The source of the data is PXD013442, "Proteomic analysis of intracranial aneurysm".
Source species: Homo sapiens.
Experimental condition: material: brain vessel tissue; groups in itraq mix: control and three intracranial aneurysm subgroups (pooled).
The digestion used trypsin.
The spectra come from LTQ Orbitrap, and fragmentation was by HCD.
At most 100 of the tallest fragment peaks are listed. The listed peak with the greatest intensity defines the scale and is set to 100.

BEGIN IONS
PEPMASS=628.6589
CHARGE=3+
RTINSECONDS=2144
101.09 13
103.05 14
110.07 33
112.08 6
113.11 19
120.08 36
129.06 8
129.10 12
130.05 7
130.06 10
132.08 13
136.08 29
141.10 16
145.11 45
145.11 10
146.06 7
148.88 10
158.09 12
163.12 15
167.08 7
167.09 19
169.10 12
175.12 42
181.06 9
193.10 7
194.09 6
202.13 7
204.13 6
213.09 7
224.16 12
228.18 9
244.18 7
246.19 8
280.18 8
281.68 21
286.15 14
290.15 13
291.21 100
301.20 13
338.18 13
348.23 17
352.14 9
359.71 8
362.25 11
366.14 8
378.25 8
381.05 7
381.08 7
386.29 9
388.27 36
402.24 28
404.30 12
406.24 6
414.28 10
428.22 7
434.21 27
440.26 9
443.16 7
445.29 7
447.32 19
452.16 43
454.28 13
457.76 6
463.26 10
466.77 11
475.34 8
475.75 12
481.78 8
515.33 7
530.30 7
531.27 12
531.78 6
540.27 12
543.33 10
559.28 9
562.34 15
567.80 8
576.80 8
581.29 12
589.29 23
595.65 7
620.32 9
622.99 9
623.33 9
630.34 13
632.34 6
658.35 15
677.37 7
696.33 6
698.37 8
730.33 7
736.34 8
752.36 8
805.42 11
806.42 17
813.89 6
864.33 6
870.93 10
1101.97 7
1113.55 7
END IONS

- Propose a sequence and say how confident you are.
  1) [iTRAQ4plex]-LGVEFDETTADDRK[iTRAQ4plex] (confidence 0.99)

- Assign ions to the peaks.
  - 120.08: F immonium
- 145.11: intact tag
- 224.16: y2^2
- 281.68: y3^2
- 291.21: y1
- 386.29: a3
- 414.28: b3
- 447.32: y2
- 475.75: y7^2
- 515.33: a4
- 531.27: y8-18^2
- 540.27: y8^2
- 543.33: b4
- 562.34: y3
- 622.99: parent-17^3
- 677.37: y4
- 805.42: b6
- 813.89: y13^2

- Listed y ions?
  y1, y2, y3, y4, y7, y8 and y13.

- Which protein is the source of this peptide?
  Fatty acid-binding protein, heart (FABP3, P05413), residues 67 to 80.